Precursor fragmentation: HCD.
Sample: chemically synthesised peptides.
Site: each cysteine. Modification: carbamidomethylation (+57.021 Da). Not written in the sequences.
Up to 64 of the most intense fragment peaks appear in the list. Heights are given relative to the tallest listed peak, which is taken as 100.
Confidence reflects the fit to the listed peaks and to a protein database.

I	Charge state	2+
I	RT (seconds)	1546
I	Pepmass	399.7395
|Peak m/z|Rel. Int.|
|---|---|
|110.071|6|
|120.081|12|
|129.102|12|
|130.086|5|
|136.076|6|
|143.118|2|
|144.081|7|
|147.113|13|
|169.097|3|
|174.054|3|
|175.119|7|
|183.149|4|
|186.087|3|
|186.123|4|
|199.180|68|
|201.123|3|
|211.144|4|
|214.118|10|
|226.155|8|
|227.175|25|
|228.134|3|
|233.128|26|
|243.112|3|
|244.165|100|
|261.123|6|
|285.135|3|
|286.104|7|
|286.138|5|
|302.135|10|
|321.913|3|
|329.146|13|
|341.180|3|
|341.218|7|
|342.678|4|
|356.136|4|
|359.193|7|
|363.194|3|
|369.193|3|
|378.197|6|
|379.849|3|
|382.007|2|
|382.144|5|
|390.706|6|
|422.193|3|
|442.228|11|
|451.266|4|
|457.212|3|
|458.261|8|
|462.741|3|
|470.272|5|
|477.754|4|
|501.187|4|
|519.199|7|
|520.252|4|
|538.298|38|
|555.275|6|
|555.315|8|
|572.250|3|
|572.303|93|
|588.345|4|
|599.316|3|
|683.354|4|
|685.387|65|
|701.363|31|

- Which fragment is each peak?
  147.113 -> y1; 244.165 -> y2; 359.193 -> y3; 458.261 -> y4; 572.303 -> y5; 685.387 -> y6; 227.175 -> b2; 341.218 -> b3; 555.315 -> b5; 129.102 -> y1-H2O; 130.086 -> y1-NH3; 226.155 -> y2-H2O; 341.180 -> y3-H2O; 555.275 -> y5-NH3; 199.180 -> a2; 186.123 -> internal NV-CO; 214.118 -> internal NV; 228.134 -> internal LN; 329.146 -> internal NVD; 442.228 -> internal LNVD

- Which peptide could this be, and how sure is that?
  ILNVDPK - 99%

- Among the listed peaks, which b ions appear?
  b2, b3 and b5.

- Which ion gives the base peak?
  m/z 244.165 is labelled y2, which refers to the last 2 residues (PK), charge 1+.